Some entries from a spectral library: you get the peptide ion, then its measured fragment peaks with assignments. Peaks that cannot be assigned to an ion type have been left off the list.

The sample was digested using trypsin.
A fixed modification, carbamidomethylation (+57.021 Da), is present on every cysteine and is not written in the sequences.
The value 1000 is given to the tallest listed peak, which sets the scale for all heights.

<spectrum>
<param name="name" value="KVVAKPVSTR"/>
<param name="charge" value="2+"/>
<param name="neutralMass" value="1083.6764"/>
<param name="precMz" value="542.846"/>
<mz_array>175.119 200.139 210.160 211.144 299.246 327.238 398.275 429.264 478.795 534.330 559.319 687.412 758.452 857.519 956.585</mz_array>
<intensity_array>65 47 47 54 36 71 51 148 44 46 1000 272 497 753 138</intensity_array>
<assignment>"y1+" "internal AK" "b2-H2O+" "b2-NH3+" "a3+" "b3+" "b4+" "y8++" "y9++" "parent-NH3++" "y5+" "y6+" "y7+" "y8+" "y9+"</assignment>
</spectrum>
Estimated confidence: 99%

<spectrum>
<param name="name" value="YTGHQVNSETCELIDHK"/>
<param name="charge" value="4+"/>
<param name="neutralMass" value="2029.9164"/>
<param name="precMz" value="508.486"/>
<mz_array>101.071 102.055 110.071 129.102 130.086 133.043 136.076 147.112 237.123 265.118 266.161 284.171 296.135 323.146 366.177 381.187 391.126 399.198 422.214 424.194 449.213 457.725 494.271 512.281 550.743 587.260 607.281 623.288 625.366 686.322 736.395 754.408 800.364 914.442 1015.485 1144.534</mz_array>
<intensity_array>44 148 106 115 24 193 1000 82 132 26 125 305 58 27 28 64 21 123 19 65 17 29 61 232 19 26 17 17 205 52 71 117 22 115 115 19</intensity_array>
<assignment>"imm Q" "imm E" "imm H" "y1-H2O+" "y1-NH3+" "imm C(cam)" "imm Y" "y1+" "a2+" "b2+" "y2-H2O+" "y2+" "internal TGH" "internal GHQ" "internal IDH" "y3-H2O+" "internal ETC" "y3+" "internal GHQV" "internal TGHQ" "y11+++" "y7++" "y4-H2O+" "y4+" "b10-NH3++" "b5+" "y10-H2O++" "y16+++" "y5+" "b6+" "y6-H2O+" "y6+" "b7+" "y7+" "y8+" "y9+"</assignment>
</spectrum>
Estimated confidence: 99%

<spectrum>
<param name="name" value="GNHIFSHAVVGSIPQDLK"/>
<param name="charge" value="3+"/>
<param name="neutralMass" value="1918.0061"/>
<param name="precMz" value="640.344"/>
<mz_array>110.071 120.081 129.102 130.086 147.112 226.118 244.129 260.196 291.119 309.130 341.145 375.223 388.185 388.679 397.189 422.213 424.194 426.233 432.708 454.228 482.242 531.774 582.321 594.797 600.333 713.417 800.448 857.470 864.407 956.541 963.478 1055.612</mz_array>
<intensity_array>337 316 330 197 360 133 62 215 81 178 460 111 142 86 554 98 152 70 904 159 291 62 104 94 1000 37 61 463 100 333 95 121</intensity_array>
<assignment>"imm H" "imm F" "y1-H2O+" "y1-NH3+" "y1+" "internal VGS-H2O" "internal VGS" "y2+" "b3-H2O+" "b3+" "internal PQD" "y3+" "b7-H2O++" "b7-NH3++" "b7++" "b4+" "b8-NH3++" "internal SIPQ" "b8++" "internal IPQD" "b9++" "b10++" "y5-H2O+" "b12-H2O++" "y5+" "y6+" "y7+" "y8+" "b8+" "y9+" "b9+" "y10+"</assignment>
</spectrum>
Estimated confidence: 99%

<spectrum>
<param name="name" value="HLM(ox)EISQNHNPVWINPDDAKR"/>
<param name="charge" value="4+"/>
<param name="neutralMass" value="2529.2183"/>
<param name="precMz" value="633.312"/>
<mz_array>110.071 159.091 169.133 175.119 197.128 200.140 201.123 223.155 228.134 251.150 252.109 272.175 300.172 351.182 374.250 383.206 399.692 408.203 489.277 553.755 602.267 604.303 610.776 659.301 683.346 701.357 708.837 798.374 801.876 815.402 911.458 928.483 969.446 1114.560 1220.543</mz_array>
<intensity_array>168 525 51 177 32 34 30 109 116 202 42 47 43 473 135 41 27 90 238 129 90 178 917 340 32 941 1000 213 267 304 39 93 53 50 41</intensity_array>
<assignment>"imm H" "imm W" "internal PV-CO" "y1+" "internal PV" "internal AK" "internal IS" "a2+" "internal IN" "b2+" "internal NH" "internal WI-CO" "internal WI" "y6++" "y3+" "internal PVW" "y7-NH3++" "y7++" "y4+" "b9++" "b10-NH3++" "y5+" "b10++" "b11++" "y6-H2O+" "y6+" "b12++" "y7-NH3+" "b13++" "y7+" "y8-NH3+" "y8+" "b8+" "y9+" "b10+"</assignment>
</spectrum>
Estimated confidence: 99%

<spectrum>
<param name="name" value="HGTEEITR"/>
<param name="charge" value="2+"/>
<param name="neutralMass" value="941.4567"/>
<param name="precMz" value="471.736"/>
<mz_array>110.072 158.092 167.093 175.119 195.087 259.139 296.135 360.139 389.250 417.160 425.178 462.729 518.294 554.222 647.334 649.292 667.302 730.373 748.383 787.394 788.382 805.404</mz_array>
<intensity_array>1000 12 96 176 438 50 29 10 86 33 22 232 88 50 100 11 35 86 265 105 42 966</intensity_array>
<assignment>"imm H" "y1-NH3+" "a2+" "y1+" "b2+" "y2-NH3+" "b3+" "internal TEE" "y3+" "internal GTEE" "b4+" "parent-H2O++" "y4+" "b5+" "y5+" "b6-H2O+" "b6+" "y6-H2O+" "y6+" "y7-H2O+" "y7-NH3+" "y7+"</assignment>
</spectrum>
Estimated confidence: 99%